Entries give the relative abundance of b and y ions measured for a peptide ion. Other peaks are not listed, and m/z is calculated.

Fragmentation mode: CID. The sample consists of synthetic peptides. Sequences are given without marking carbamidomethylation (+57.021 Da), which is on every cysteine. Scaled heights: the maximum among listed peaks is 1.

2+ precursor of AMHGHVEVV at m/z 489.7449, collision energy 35
1) 203.085 : 0.340 (b2)
2) 217.155 : 0.060 (y2)
3) 291.666 : 0.010 (y5^2)
4) 317.150 : 0.050 (b6^2)
5) 320.177 : 0.570 (y6^2)
6) 340.144 : 0.080 (b3)
7) 346.197 : 0.170 (y3)
8) 381.671 : 0.290 (b7^2)
9) 388.706 : 0.330 (y7^2)
10) 397.165 : 0.060 (b4)
11) 431.205 : 1.000 (b8^2)
12) 445.266 : 0.440 (y4)
13) 534.224 : 0.030 (b5)
14) 582.325 : 0.610 (y5)
15) 633.293 : 0.060 (b6)
16) 639.346 : 1.000 (y6)
17) 762.335 : 0.190 (b7)
18) 776.405 : 0.030 (y7)
19) 861.404 : 0.060 (b8)

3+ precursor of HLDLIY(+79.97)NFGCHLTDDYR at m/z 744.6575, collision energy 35
1) 227.108 : 0.010 (y3^2)
2) 251.150 : 0.060 (b2)
3) 338.182 : 0.420 (y2)
4) 366.177 : 0.050 (b3)
5) 418.191 : 0.030 (b6^2)
6) 453.209 : 0.060 (y3)
7) 460.217 : 0.050 (y7^2)
8) 475.213 : 0.040 (b7^2)
9) 479.261 : 0.040 (b4)
10) 540.232 : 0.040 (y8^2)
11) 548.747 : 0.020 (b8^2)
12) 568.236 : 0.060 (y4)
13) 577.258 : 0.040 (b9^2)
14) 592.345 : 0.080 (b5)
15) 642.277 : 0.080 (y10^2)
16) 657.273 : 0.070 (b10^2)
17) 669.284 : 0.130 (y5)
18) 699.299 : 0.140 (y11^2)
19) 725.802 : 1.000 (b11^2)
20) 782.368 : 0.100 (y6)
21) 820.814 : 0.090 (y12^2)
22) 832.868 : 0.040 (b13^2)
23) 835.375 : 0.050 (b6)
24) 877.356 : 0.120 (y13^2)
25) 890.382 : 0.100 (b14^2)
26) 919.427 : 0.060 (y7)
27) 933.898 : 0.150 (y14^2)
28) 947.895 : 0.880 (b15^2)
29) 949.418 : 0.130 (b7)
30) 991.411 : 0.490 (y15^2)
31) 1029.427 : 0.040 (b16^2)
32) 1047.953 : 0.100 (y16^2)
33) 1079.458 : 0.030 (y8)
34) 1096.486 : 0.050 (b8)
35) 1136.479 : 0.030 (y9)
36) 1153.508 : 0.030 (b9)
37) 1283.547 : 0.020 (y10)
38) 1313.538 : 0.050 (b10)
39) 1640.620 : 0.010 (y12)

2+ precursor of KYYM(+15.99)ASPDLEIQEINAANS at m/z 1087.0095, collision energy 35
1) 455.229 : 0.040 (b3)
2) 476.210 : 0.090 (y5)
3) 543.252 : 0.020 (b9^2)
4) 589.294 : 0.050 (y6)
5) 602.264 : 0.030 (b4)
6) 673.301 : 0.120 (b5)
7) 718.337 : 0.050 (y7)
8) 760.333 : 0.350 (b6)
9) 792.866 : 0.030 (b13^2)
10) 846.395 : 0.130 (y8)
11) 849.408 : 0.050 (b14^2)
12) 857.386 : 0.020 (b7)
13) 906.430 : 0.100 (b15^2)
14) 941.948 : 0.610 (b16^2)
15) 959.479 : 0.160 (y9)
16) 972.413 : 0.100 (b8)
17) 977.467 : 0.390 (b17^2)
18) 1034.488 : 1.000 (b18^2)
19) 1201.606 : 0.040 (y11)
20) 1214.540 : 0.220 (b10)
21) 1327.624 : 0.280 (b11)
22) 1413.686 : 0.260 (y13)
23) 1455.682 : 0.170 (b12)
24) 1500.718 : 0.090 (y14)
25) 1571.755 : 0.030 (y15)
26) 1584.725 : 0.150 (b13)
27) 1697.809 : 0.330 (b14)
28) 1718.790 : 0.020 (y16)
29) 1811.852 : 0.060 (b15)
30) 1882.889 : 0.030 (b16)

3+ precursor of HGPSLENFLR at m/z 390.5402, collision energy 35
1) 175.119 : 0.140 (y1)
2) 190.090 : 0.030 (b4^2)
3) 218.139 : 0.040 (y3^2)
4) 246.632 : 0.210 (b5^2)
5) 275.161 : 0.440 (y4^2)
6) 288.203 : 0.370 (y2)
7) 311.153 : 0.690 (b6^2)
8) 339.682 : 0.250 (y5^2)
9) 368.175 : 0.230 (b7^2)
10) 379.172 : 0.810 (b4)
11) 435.271 : 0.390 (y3)
12) 441.709 : 0.270 (b8^2)
13) 488.267 : 0.020 (y8^2)
14) 492.257 : 0.780 (b5)
15) 498.251 : 0.110 (b9^2)
16) 549.314 : 1.000 (y4)
17) 621.299 : 0.230 (b6)
18) 678.357 : 0.150 (y5)
19) 735.342 : 0.080 (b7)
20) 882.410 : 0.020 (b8)

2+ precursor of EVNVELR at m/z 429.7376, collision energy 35
1) 175.119 : 0.110 (y1)
2) 229.118 : 0.060 (b2)
3) 288.203 : 0.280 (y2)
4) 315.682 : 0.150 (y5^2)
5) 343.161 : 0.030 (b3)
6) 417.246 : 1.000 (y3)
7) 442.230 : 0.020 (b4)
8) 516.314 : 0.100 (y4)
9) 571.272 : 0.040 (b5)
10) 630.357 : 0.180 (y5)
11) 684.356 : 0.010 (b6)

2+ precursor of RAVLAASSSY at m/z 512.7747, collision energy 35
1) 182.081 : 0.459 (y1)
2) 269.113 : 0.487 (y2)
3) 291.690 : 0.027 (b6^2)
4) 327.214 : 0.135 (b3)
5) 335.206 : 0.108 (b7^2)
6) 356.145 : 0.270 (y3)
7) 422.238 : 0.108 (b9^2)
8) 440.298 : 0.216 (b4)
9) 443.177 : 0.459 (y4)
10) 582.372 : 0.811 (b6)
11) 585.251 : 0.162 (y6)
12) 669.404 : 0.487 (b7)
13) 698.336 : 0.108 (y7)
14) 756.436 : 0.622 (b8)
15) 843.468 : 1.000 (b9)

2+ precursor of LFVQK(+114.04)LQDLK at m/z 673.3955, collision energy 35
1) 260.197 : 0.300 (y2)
2) 261.160 : 0.300 (b2)
3) 360.228 : 0.090 (b3)
4) 375.224 : 0.290 (y3)
5) 486.287 : 0.150 (b7^2)
6) 488.287 : 0.060 (b4)
7) 493.785 : 0.070 (y7^2)
8) 503.282 : 0.320 (y4)
9) 543.801 : 0.750 (b8^2)
10) 600.343 : 0.030 (b9^2)
11) 616.366 : 1.000 (y5)
12) 730.425 : 0.200 (b5)
13) 843.509 : 0.250 (b6)
14) 858.504 : 0.500 (y6)
15) 971.567 : 0.250 (b7)
16) 986.563 : 0.360 (y7)
17) 1085.631 : 0.290 (y8)
18) 1086.594 : 0.490 (b8)
19) 1199.678 : 0.190 (b9)

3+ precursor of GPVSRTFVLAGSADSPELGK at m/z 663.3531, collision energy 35
1) 204.134 : 0.070 (y2)
2) 249.145 : 0.020 (b5^2)
3) 317.218 : 0.090 (y3)
4) 373.190 : 0.020 (y7^2)
5) 408.709 : 0.040 (y8^2)
6) 422.737 : 0.080 (b8^2)
7) 446.261 : 0.020 (y4)
8) 452.225 : 0.050 (y9^2)
9) 479.279 : 0.280 (b9^2)
10) 480.735 : 0.070 (y10^2)
11) 497.283 : 0.070 (b5)
12) 514.798 : 0.980 (b10^2)
13) 516.254 : 0.210 (y11^2)
14) 543.314 : 0.550 (y5)
15) 572.796 : 0.240 (y12^2)
16) 586.825 : 0.270 (b12^2)
17) 598.331 : 0.030 (b6)
18) 622.330 : 0.890 (y13^2)
19) 630.346 : 0.270 (y6)
20) 679.857 : 0.250 (b14^2)
21) 723.373 : 0.250 (b15^2)
22) 745.399 : 1.000 (b7)
23) 746.388 : 0.480 (y15^2)
24) 771.899 : 0.020 (b16^2)
25) 816.410 : 0.350 (y8)
26) 824.439 : 0.030 (y16^2)
27) 836.420 : 0.210 (b17^2)
28) 844.468 : 0.180 (b8)
29) 867.955 : 0.020 (y17^2)
30) 892.963 : 0.580 (b18^2)
31) 903.442 : 0.260 (y9)
32) 917.489 : 0.020 (y18^2)
33) 921.473 : 0.080 (b19^2)
34) 957.552 : 0.170 (b9)
35) 960.463 : 0.540 (y10)
36) 1028.589 : 0.140 (b10)
37) 1031.500 : 0.120 (y11)
38) 1085.610 : 0.040 (b11)
39) 1144.584 : 0.010 (y12)

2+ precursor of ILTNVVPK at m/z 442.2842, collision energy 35
1) 227.175 : 0.300 (b2)
2) 244.166 : 0.190 (y2)
3) 328.223 : 0.030 (b3)
4) 329.200 : 0.030 (y6^2)
5) 343.234 : 0.060 (y3)
6) 385.742 : 0.030 (y7^2)
7) 541.334 : 0.040 (b5)
8) 556.345 : 0.050 (y5)
9) 640.403 : 0.120 (b6)
10) 657.393 : 1.000 (y6)
11) 770.477 : 0.070 (y7)

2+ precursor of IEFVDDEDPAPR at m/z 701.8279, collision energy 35
1) 243.134 : 0.190 (b2)
2) 272.172 : 0.120 (y2)
3) 342.669 : 0.010 (y6^2)
4) 343.209 : 0.060 (y3)
5) 390.202 : 0.270 (b3)
6) 440.262 : 0.980 (y4)
7) 457.696 : 0.030 (y8^2)
8) 489.271 : 0.160 (b4)
9) 507.230 : 0.020 (y9^2)
10) 555.289 : 0.320 (y5)
11) 580.765 : 0.540 (y10^2)
12) 604.298 : 0.150 (b5)
13) 645.286 : 0.100 (y11^2)
14) 684.331 : 0.660 (y6)
15) 719.325 : 0.050 (b6)
16) 799.358 : 0.250 (y7)
17) 848.367 : 0.140 (b7)
18) 914.385 : 1.000 (y8)
19) 963.394 : 0.640 (b8)
20) 1013.453 : 0.330 (y9)
21) 1060.447 : 0.010 (b9)
22) 1131.484 : 0.160 (b10)
23) 1160.522 : 0.680 (y10)
24) 1228.537 : 0.040 (b11)
25) 1289.564 : 0.020 (y11)

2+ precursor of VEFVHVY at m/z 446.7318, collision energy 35
1) 182.081 : 0.130 (y1)
2) 229.118 : 0.460 (b2)
3) 281.150 : 0.030 (y2)
4) 332.676 : 0.020 (y5^2)
5) 356.195 : 0.100 (b6^2)
6) 376.187 : 0.060 (b3)
7) 418.208 : 0.090 (y3)
8) 475.255 : 0.020 (b4)
9) 517.277 : 0.100 (y4)
10) 612.314 : 0.040 (b5)
11) 664.345 : 1.000 (y5)
12) 711.382 : 0.100 (b6)
13) 793.388 : 0.090 (y6)

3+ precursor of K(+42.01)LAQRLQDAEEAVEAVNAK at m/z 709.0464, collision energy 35
1) 218.150 : 0.020 (y2)
2) 242.150 : 0.020 (b4^2)
3) 284.197 : 0.040 (b2)
4) 316.174 : 0.010 (y6^2)
5) 332.193 : 0.240 (y3)
6) 355.234 : 0.020 (b3)
7) 401.227 : 0.020 (y8^2)
8) 431.261 : 0.250 (y4)
9) 440.772 : 0.090 (b7^2)
10) 465.748 : 0.030 (y9^2)
11) 483.293 : 0.020 (b4)
12) 498.285 : 0.060 (b8^2)
13) 502.298 : 0.340 (y5)
14) 530.269 : 0.030 (y10^2)
15) 533.804 : 0.150 (b9^2)
16) 565.788 : 0.010 (y11^2)
17) 598.325 : 0.350 (b10^2)
18) 623.302 : 0.020 (y12^2)
19) 631.341 : 0.720 (y6)
20) 639.394 : 0.030 (b5)
21) 662.846 : 0.660 (b11^2)
22) 687.331 : 0.210 (y13^2)
23) 698.365 : 1.000 (b12^2)
24) 730.409 : 0.510 (y7)
25) 743.873 : 0.030 (y14^2)
26) 747.899 : 0.560 (b13^2)
27) 752.478 : 0.070 (b6)
28) 801.446 : 0.330 (y8)
29) 812.420 : 0.520 (b14^2)
30) 821.923 : 0.080 (y15^2)
31) 847.939 : 0.730 (b15^2)
32) 880.536 : 0.110 (b7)
33) 885.953 : 0.040 (y16^2)
34) 897.473 : 0.590 (b16^2)
35) 921.471 : 0.200 (y17^2)
36) 930.489 : 0.210 (y9)
37) 954.495 : 0.150 (b17^2)
38) 978.013 : 0.040 (y18^2)
39) 990.013 : 0.090 (b18^2)
40) 995.563 : 0.040 (b8)
41) 1059.532 : 0.060 (y10)
42) 1066.600 : 0.050 (b9)
43) 1130.569 : 0.020 (y11)
44) 1195.643 : 0.050 (b10)
45) 1245.596 : 0.030 (y12)
46) 1324.686 : 0.010 (b11)
47) 1494.791 : 0.010 (b13)

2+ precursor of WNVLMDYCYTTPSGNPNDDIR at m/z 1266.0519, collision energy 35
1) 400.198 : 0.020 (b3)
2) 403.230 : 0.020 (y3)
3) 644.323 : 0.010 (b5)
4) 729.353 : 0.200 (y6)
5) 759.349 : 0.020 (b6)
6) 843.396 : 0.030 (y7)
7) 900.417 : 0.060 (y8)
8) 922.413 : 0.030 (b7)
9) 987.449 : 0.030 (y9)
10) 1066.457 : 0.050 (y18^2)
11) 1082.443 : 0.040 (b8)
12) 1084.502 : 1.000 (y10)
13) 1115.991 : 0.020 (y19^2)
14) 1185.549 : 0.290 (y11)
15) 1245.507 : 0.060 (b9)
16) 1286.597 : 0.170 (y12)
17) 1346.554 : 0.060 (b10)
18) 1447.602 : 0.140 (b11)
19) 1449.661 : 0.140 (y13)
20) 1609.691 : 0.150 (y14)
21) 1631.687 : 0.020 (b13)
22) 1688.708 : 0.010 (b14)
23) 1772.754 : 0.100 (y15)
24) 1802.751 : 0.100 (b15)
25) 1887.781 : 0.090 (y16)